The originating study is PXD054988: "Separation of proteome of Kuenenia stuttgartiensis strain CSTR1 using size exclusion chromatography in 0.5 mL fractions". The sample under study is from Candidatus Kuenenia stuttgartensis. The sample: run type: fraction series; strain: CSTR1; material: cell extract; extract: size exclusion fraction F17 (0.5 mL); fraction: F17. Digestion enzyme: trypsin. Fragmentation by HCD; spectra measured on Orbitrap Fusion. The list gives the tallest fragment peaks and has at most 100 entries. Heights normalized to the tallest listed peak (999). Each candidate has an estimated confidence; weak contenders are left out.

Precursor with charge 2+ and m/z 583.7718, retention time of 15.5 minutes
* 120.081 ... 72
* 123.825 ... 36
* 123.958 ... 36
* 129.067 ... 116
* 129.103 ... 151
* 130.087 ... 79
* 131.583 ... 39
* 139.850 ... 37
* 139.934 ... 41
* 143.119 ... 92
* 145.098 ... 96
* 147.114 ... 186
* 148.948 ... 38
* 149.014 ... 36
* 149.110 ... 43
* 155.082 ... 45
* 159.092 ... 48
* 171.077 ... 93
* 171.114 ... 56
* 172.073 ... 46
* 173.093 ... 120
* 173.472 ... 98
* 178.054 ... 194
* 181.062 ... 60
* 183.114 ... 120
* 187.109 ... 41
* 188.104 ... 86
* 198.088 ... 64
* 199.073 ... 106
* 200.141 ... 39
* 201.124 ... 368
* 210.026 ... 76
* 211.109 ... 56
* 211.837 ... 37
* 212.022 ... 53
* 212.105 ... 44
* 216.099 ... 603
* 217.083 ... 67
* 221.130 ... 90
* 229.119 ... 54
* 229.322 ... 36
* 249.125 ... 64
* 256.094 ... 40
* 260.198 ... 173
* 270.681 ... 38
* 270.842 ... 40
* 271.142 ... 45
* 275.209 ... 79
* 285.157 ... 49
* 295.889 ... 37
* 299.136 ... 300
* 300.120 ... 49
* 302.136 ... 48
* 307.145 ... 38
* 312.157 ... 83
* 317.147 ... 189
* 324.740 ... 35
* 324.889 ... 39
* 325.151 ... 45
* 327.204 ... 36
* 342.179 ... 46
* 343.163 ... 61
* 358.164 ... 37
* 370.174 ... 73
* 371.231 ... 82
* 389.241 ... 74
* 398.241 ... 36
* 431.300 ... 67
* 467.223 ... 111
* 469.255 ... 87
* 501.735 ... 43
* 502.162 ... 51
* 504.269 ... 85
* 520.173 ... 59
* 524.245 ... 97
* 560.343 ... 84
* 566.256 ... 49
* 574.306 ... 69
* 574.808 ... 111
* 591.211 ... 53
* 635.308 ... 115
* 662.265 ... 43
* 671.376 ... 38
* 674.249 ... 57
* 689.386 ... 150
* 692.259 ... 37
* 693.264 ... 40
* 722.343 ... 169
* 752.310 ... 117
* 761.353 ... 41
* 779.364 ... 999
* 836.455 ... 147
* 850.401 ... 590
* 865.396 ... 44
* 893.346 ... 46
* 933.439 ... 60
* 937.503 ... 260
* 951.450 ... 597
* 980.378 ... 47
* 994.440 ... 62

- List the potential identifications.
  - TNTAGSMDEIK 99%

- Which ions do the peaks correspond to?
  779.364 -> y7 | 216.099 -> b2 | 951.450 -> y9 | 850.401 -> y8 | 299.136 -> b3-H2O | 317.147 -> b3 | 147.114 -> y1 | 260.198 -> y2 | 722.343 -> y6 | 129.103 -> y1-H2O | 173.093 -> internal TA | 129.067 -> internal AG | 635.308 -> y5 | 467.223 -> y9-H2O^2 | 199.073 -> b2-NH3 | 524.245 -> y10-H2O^2 | 145.098 -> internal TA-CO | 188.104 -> a2 | 504.269 -> y4 | 371.231 -> y3-H2O | 130.087 -> y1-NH3 | 389.241 -> y3 | 370.174 -> b4-H2O | 198.088 -> b2-H2O | 933.439 -> y9-H2O | 300.120 -> b3-NH3 | 155.082 -> internal TA-H2O | 761.353 -> y7-H2O | 358.164 -> internal DEI

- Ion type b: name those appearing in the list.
  b2 and b3.

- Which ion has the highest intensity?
  The peak at m/z 779.364 is the ion y7, which here means the last 7 residues (GSMDEIK), charge 1+.